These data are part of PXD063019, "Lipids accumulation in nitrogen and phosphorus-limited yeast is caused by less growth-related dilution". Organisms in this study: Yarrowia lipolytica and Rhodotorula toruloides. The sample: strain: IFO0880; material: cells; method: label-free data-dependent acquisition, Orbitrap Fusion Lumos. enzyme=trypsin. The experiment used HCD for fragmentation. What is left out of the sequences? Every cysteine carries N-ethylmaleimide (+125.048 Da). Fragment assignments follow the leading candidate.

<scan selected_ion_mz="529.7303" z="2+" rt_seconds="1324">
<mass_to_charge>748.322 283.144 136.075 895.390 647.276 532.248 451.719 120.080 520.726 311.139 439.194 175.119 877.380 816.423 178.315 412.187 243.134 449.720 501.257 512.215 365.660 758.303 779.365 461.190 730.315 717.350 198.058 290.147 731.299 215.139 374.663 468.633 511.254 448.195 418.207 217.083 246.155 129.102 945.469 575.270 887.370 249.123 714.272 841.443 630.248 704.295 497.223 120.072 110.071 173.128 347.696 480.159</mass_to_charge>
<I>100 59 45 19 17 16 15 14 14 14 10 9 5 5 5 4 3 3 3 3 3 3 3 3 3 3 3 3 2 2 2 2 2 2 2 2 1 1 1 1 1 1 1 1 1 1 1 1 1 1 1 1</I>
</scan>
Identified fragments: y1 +R 175.12 | y2 +D 290.15 | y3 +Q 418.21 | y4 +N 532.25 | y5 +D 647.28 | y6 +T 748.32 | y6(2+) 374.66 | y7 +F 895.39 | y7(2+) 448.20 | b2 +YF 311.14 | b3 +T 412.19 | y5-NH3 630.25 | y6-H2O 730.32 | y6-NH3 731.30 | y6-H2O(2+) 365.66 | y7-H2O 877.38 | y7-H2O(2+) 439.19 | a2 283.14 | prec-H2O(2+) 520.73 | int(TD) 217.08 | int(FT) 249.12 | imm(F) 120.08 | imm(Y) 136.08
Sequences that fit:
  YFTDNQDR | very strong
Calculated monoisotopic mass: 1057.4465 Da
Matched intensity: 82%
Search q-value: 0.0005